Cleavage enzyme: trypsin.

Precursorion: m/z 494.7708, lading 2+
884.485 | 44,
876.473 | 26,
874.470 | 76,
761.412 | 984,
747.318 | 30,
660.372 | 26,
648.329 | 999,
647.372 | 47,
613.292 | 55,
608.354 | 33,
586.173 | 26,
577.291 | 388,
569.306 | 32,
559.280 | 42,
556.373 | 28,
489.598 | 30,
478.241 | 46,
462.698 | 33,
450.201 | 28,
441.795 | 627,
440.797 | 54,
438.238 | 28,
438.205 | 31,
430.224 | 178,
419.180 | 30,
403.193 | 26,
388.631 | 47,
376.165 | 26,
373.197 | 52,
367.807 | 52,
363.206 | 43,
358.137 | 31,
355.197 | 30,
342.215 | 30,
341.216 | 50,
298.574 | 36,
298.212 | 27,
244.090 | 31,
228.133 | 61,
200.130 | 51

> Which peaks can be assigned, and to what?
y4 at 430.22; y5 at 577.29; y6 at 648.33; y7 at 761.41; b2 at 228.13; b3 at 341.22; y3-H2O at 355.20; y5-H2O at 559.28; internal-IIA at 298.21

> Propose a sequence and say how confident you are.
NIIAFGPEK
How sure: 0.95

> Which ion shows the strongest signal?
Peak at m/z 648.329, assigned y6: the last 6 residues (AFGPEK), charge 1+.

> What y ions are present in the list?
y4, y5, y6 and y7.

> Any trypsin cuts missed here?
No missed cleavages.

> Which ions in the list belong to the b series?
b2 and b3.